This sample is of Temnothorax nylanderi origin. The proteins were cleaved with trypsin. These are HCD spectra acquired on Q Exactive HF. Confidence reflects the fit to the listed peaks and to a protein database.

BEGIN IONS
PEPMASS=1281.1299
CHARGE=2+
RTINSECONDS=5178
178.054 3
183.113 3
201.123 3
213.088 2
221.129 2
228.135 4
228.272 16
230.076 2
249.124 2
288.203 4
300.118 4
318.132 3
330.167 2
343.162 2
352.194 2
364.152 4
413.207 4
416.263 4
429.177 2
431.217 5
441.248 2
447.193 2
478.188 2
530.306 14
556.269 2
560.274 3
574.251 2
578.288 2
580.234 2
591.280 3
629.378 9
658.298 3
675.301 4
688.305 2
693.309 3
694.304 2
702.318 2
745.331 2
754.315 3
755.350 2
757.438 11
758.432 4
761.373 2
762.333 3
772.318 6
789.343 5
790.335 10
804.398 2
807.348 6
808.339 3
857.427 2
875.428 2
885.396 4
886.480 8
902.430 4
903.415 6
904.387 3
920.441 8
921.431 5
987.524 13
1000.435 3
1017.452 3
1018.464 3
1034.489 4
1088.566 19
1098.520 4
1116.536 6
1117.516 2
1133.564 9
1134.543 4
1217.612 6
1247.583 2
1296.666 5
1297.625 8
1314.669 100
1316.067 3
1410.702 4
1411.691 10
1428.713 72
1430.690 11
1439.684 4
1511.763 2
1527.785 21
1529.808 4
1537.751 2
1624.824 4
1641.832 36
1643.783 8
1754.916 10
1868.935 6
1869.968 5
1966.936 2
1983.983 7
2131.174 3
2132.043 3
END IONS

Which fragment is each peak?
1314.67 y(11) | 1428.71 y(12) | 1641.83 y(14) | 1527.79 y(13) | 1088.57 y(9) | 530.31 y(4) | 987.52 y(8) | 757.44 y(6) | 1754.92 y(15) | 790.34 b(7)-NH3 | 1411.69 y(12)-NH3 | 1133.56 b(10) | 629.38 y(5) | 920.44 b(8) | 886.48 y(7) | 1297.63 y(11)-NH3 | 1983.98 y(17) | 807.35 b(7) | 903.42 b(8)-NH3 | 1217.61 y(10) | 1868.94 y(16) | 1116.54 y(19)²⁺ | 789.34 b(7)-H2O | 431.22 b(4) | 1296.67 y(11)-H2O | 300.12 int SET-H2O | 902.43 b(8)-H2O | 413.21 b(4)-H2O | 675.30 b(6)-H2O | 288.20 y(2) | 364.15 int TFD | 1034.49 b(9) | 1410.70 y(12)-H2O | 1624.82 y(14)-NH3 | 416.26 y(3) | 228.14 int NL | 693.31 b(6) | 1018.46 b(9)-NH3 M+1 | 1017.45 b(9)-NH3 | 560.27 b(5)-H2O | 318.13 int SET | 201.12 b(2) | 183.11 b(2)-H2O | 221.13 int TF-CO | 1247.58 b(11) | 1966.94 y(17)-NH3 | 249.12 int TF | 441.25 int NLNV | 330.17 b(3) | 343.16 int DNL | 578.29 b(5) | 230.08 int DN

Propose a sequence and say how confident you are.
LSETFDNLNVNPETTEQVNQLR
Confidence: secure, 99%

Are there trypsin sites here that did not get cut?
Missed sites: 0.

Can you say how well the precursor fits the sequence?
The calculated m/z is 1281.1275, so the error is +1.8 ppm.